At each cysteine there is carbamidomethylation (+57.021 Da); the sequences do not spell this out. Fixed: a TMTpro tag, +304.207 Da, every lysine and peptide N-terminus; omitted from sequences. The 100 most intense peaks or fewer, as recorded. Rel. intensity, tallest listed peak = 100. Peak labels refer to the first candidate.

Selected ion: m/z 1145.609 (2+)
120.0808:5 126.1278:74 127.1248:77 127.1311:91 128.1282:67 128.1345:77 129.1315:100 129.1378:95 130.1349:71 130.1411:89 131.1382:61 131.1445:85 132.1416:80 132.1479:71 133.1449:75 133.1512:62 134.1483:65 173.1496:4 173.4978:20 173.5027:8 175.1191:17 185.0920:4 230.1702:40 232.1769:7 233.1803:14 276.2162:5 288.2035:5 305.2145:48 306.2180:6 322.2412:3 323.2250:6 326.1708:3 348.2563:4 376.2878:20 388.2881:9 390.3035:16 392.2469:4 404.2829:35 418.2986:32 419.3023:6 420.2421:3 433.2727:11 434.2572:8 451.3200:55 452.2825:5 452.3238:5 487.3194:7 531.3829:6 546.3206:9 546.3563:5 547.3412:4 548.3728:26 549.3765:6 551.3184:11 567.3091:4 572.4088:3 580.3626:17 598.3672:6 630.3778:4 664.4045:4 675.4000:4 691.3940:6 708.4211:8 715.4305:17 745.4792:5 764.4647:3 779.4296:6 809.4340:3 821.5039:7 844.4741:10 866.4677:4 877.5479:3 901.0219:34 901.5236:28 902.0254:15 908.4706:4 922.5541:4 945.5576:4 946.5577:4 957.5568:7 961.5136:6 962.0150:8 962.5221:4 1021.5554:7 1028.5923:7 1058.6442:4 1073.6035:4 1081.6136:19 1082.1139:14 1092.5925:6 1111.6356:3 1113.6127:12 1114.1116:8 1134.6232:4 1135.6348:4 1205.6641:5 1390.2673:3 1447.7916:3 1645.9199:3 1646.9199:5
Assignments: 451.3200 is y1; 580.3626 is y2; 708.4211 is y3; 821.5039 is y4; 922.5541 is y5; 404.2829 is b1; 551.3184 is b2; 664.4045 is b3; 779.4296 is b4; 908.4706 is b5; 1021.5554 is b6; 1092.5925 is b7; 691.3940 is y3-NH3; 1205.6641 is y8-CH4SO; 1447.7916 is y10-CH4SO; 487.3194 is b2-CH4SO; 715.4305 is b4-CH4SO; 844.4741 is b5-CH4SO; 957.5568 is b6-CH4SO; 1028.5923 is b7-CH4SO; 376.2878 is a1; 1113.6127 is precursor-CH4SO²⁺; 305.2145 is whole tag; 126.1278 is reporter ion; 127.1248 is reporter ion; 127.1311 is reporter ion; 128.1282 is reporter ion; 128.1345 is reporter ion; 129.1315 is reporter ion; 129.1378 is reporter ion; 130.1349 is reporter ion; 130.1411 is reporter ion; 131.1382 is reporter ion; 131.1445 is reporter ion; 132.1416 is reporter ion; 132.1479 is reporter ion; 133.1449 is reporter ion; 133.1512 is reporter ion; 134.1483 is reporter ion; 306.2180 is whole tag 13C; 452.3238 is y1 13C; 1114.1116 is precursor-CH4SO²⁺ 13C
Suggested sequence: VM(ox)LDELAM(ox)ETLQEK
ID confidence: almost certain
Alternatives: none close
Chemical formula: C86[13C]14H170N18[15N]4O33S2
Cleavages seen: 12 of 13
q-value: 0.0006
Protein's organism: Rattus norvegicus
Precursor neutral mass: 2289.203 Da

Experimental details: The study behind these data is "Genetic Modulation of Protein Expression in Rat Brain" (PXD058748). The sample derives from Rattus norvegicus. Experimental condition: material: whole brain. The proteins were cleaved with trypsin. Acquisition: HCD on Orbitrap Fusion.